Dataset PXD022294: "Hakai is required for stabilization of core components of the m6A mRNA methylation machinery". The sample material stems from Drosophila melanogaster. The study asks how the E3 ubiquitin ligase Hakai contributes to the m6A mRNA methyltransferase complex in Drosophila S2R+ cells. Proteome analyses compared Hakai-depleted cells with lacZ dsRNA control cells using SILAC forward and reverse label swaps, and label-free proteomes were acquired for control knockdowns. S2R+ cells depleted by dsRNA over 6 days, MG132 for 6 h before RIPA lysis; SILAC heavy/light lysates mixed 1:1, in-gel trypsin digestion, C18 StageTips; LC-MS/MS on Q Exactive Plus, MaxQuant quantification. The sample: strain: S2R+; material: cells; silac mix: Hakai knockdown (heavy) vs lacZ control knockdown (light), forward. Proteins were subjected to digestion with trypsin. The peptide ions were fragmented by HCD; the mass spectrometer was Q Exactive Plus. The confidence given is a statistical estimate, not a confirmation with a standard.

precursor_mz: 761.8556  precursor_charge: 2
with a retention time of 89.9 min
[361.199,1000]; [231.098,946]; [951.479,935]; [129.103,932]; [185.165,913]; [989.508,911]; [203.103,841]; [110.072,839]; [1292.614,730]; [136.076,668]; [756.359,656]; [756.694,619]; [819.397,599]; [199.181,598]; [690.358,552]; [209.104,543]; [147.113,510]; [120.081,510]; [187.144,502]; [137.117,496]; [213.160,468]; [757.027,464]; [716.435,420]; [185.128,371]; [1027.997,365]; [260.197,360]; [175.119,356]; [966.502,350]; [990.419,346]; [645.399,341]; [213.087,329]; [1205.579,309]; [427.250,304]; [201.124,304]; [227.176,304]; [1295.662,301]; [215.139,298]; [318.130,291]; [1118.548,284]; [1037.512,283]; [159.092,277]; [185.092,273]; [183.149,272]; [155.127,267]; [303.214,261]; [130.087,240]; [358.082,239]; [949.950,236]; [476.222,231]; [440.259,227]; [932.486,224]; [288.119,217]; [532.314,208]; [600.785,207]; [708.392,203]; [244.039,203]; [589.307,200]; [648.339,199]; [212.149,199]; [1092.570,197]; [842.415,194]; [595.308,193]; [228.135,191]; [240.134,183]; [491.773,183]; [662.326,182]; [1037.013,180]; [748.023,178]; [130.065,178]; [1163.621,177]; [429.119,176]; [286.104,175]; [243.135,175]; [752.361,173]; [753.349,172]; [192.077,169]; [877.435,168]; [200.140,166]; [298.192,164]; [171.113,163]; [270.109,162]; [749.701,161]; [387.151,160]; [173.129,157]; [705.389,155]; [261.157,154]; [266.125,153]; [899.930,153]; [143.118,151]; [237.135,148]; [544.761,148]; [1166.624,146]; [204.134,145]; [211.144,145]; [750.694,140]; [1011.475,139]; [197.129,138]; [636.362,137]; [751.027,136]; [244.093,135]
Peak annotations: 175.119 [y(1) +R]; 361.199 [y(2) +W]; 476.222 [y(3) +D]; 589.307 [y(4) +I]; 690.358 [y(5) +T]; 819.397 [y(6) +Q[+0.9840]]; 932.486 [y(7) +L]; 989.508 [y(8) +G]; 1118.548 [y(9) +E]; 1205.579 [y(10) +S]; 1292.614 [y(11) +S]; 231.098 [b(2) +TE]; 318.130 [b(3) +S]; 213.087 [b(2)-H2O]; 387.151 [b(4)-H2O]; 203.103 [a(2)]; 159.092 [immonium W]
Likeliest peptide: TESSEGLQ[+0.9840]TIDWR
Match confidence: near certain, 99%
Molecular formula: C64H99N17O26
Intensity explained: 26%
Protein: Signal recognition particle subunit SRP68 (Srp68, Q9VSS2)
Position in protein: 259-271
Species: Drosophila melanogaster
Neutral mass: 1521.697 Da
Order not shown by the fragments: T1-E2